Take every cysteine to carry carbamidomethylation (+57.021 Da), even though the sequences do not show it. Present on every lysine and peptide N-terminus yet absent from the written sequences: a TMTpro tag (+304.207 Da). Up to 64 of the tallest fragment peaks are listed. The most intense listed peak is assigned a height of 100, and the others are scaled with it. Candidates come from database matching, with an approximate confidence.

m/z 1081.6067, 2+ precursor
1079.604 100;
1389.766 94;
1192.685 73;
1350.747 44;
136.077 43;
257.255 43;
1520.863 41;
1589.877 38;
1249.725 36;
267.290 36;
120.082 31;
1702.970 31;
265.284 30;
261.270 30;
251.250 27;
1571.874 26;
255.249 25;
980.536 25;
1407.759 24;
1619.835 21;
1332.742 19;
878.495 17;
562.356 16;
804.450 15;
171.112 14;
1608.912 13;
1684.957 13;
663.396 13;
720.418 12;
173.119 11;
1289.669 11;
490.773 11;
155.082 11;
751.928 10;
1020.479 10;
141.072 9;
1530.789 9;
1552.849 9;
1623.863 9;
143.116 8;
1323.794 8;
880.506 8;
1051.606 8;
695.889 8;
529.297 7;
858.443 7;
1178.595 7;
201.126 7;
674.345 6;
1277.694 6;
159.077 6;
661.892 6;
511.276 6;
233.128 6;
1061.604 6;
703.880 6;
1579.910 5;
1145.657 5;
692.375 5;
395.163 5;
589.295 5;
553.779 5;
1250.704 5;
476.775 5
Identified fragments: [(562.36, "b3 +TGV"), (663.40, "b4 +T"), (720.42, "b5 +G"), (980.54, "b7 +PY"), (1079.60, "b8 +V"), (1192.69, "b9 +L"), (1249.73, "b10 +G"), (1350.75, "b11 +T"), (1407.76, "b12 +G"), (1520.86, "b13 +L"), (1061.60, "b8-H2O"), (1332.74, "b11-H2O"), (1389.77, "b12-H2O"), (1589.88, "b14-H2O"), (1702.97, "b15-H2O"), (1051.61, "a8"), (143.12, "int. LG-CO"), (155.08, "int. GP"), (159.08, "int. TG"), (171.11, "int. LG"), (120.08, "imm F"), (136.08, "imm Y")]
Likeliest peptide: TGVTGPYVLGTGLSLYFL
Chance of being right: 99%
Backbone bonds with an ion: 10 of 17; Termini: one end was not made by the enzyme

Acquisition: Material from Cricetulus griseus was analysed. Recorded for this sample: run type: fraction series; strain: CHO-K1 GS; material: cells; extract: tryptic peptides, high pH reversed-phase fraction; fraction: fraction 4. Peptides were generated by digestion with trypsin. Run on timsTOF Pro.